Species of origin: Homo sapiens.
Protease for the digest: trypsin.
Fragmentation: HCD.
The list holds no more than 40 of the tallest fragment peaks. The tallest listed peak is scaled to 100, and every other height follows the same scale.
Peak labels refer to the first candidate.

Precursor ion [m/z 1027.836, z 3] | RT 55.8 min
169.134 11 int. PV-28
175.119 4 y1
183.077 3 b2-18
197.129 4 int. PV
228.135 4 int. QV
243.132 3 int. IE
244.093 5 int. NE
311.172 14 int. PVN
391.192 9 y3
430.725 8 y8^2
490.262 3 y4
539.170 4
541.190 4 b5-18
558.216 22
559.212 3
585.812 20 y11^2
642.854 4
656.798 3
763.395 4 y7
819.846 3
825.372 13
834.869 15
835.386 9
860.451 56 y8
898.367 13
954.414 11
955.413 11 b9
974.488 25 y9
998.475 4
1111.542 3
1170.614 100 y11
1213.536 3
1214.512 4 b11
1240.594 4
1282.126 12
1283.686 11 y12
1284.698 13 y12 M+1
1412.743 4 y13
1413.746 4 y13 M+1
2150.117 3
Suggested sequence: [+42.0106]-ASDNEPGIEMQVENLELPVNPSSVVSER
Match confidence: fairly high
Not ruled out: none found
Precursor neutral mass: 3080.486 Da
Residues the ladder does not order: A1-E9, M10-Q11, V12-L15, P18-V19, S22-V24, S26-E27